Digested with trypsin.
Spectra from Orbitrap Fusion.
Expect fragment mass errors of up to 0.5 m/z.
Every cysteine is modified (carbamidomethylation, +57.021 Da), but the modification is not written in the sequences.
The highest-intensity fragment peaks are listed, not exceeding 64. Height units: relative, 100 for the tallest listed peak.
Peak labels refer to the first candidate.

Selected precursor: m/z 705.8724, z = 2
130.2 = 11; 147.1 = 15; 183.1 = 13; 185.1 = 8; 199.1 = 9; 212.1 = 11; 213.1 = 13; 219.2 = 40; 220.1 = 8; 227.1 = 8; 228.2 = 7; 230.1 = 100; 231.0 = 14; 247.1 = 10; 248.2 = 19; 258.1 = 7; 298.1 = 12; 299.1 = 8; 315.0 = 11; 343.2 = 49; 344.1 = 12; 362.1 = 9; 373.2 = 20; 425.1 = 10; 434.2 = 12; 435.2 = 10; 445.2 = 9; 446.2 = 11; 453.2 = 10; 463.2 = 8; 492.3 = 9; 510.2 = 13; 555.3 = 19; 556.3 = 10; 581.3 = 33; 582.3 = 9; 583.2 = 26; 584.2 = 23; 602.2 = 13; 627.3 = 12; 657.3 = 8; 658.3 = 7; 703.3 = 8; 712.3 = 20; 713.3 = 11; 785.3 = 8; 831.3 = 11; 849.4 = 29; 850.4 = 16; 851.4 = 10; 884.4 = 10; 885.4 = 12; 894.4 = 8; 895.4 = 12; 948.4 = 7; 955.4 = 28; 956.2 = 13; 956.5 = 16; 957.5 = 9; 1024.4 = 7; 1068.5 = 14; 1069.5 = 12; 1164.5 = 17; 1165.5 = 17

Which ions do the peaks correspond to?
y1 147.1; y3 373.2; y5 657.3; y6 785.3; y7 884.4; y8 955.4; y9 1068.5; b2 230.1; b3 343.2; y2-H2O 258.1; y4-H2O 492.3; b2-H2O 212.1; b2-NH3 213.1; y4 or b5-NH3 510.2; y8 M+1 956.2

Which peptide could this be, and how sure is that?
DNLIAVQFHPEK
Conf.: near certain

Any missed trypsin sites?
Missed sites: 0.

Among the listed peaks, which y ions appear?
y1, y3, y5, y6, y7, y8 and y9.